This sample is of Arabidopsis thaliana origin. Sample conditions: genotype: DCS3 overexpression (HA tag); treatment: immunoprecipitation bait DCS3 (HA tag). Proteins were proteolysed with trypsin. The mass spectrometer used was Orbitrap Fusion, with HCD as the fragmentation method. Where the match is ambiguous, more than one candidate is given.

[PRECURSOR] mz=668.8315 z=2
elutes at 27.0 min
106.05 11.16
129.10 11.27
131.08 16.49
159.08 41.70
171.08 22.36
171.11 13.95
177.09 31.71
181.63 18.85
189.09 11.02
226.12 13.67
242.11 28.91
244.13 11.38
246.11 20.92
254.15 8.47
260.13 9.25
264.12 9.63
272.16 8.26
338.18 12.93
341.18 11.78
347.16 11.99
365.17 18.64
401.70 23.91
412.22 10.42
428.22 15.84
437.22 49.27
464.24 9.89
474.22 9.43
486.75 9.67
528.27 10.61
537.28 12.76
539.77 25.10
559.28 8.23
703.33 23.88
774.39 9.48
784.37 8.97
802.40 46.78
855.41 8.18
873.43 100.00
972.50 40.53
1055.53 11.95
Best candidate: DKETTQVAVTSAS
Certainty: 0.99
Competing matches: n/a
Elemental formula: C54H93N15O24; Intensity explained: 84%; Backbone bonds with an ion: 9 of 12; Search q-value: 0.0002
Peak assignments: y(1) at 106.05 | y(2)-H2O at 159.08 | int(TS-H2O) at 171.08 | int(VA) at 171.11 | y(2) at 177.09 | int(TS) at 189.09 | b(2)-H2O at 226.12 | int(TSA-H2O) at 242.11 | b(2) at 244.13 | y(3)-H2O at 246.11 | int(AVT-H2O) at 254.15 | int(TSA) at 260.13 | y(3) at 264.12 | int(AVT) at 272.16 | y(4)-H2O at 347.16 | y(4) at 365.17 | b(7) 2+ at 401.70 | b(8)-H2O 2+ at 428.22 | b(8) 2+ at 437.22 | y(5) at 464.24 | b(4) at 474.22 | b(9) 2+ at 486.75 | b(10)-H2O 2+ at 528.27 | b(10) 2+ at 537.28 | b(6) at 703.33 | b(7)-H2O at 784.37 | b(7) at 802.40 | b(8)-H2O at 855.41 | b(8) at 873.43 | b(9) at 972.50 | b(10)-H2O at 1055.53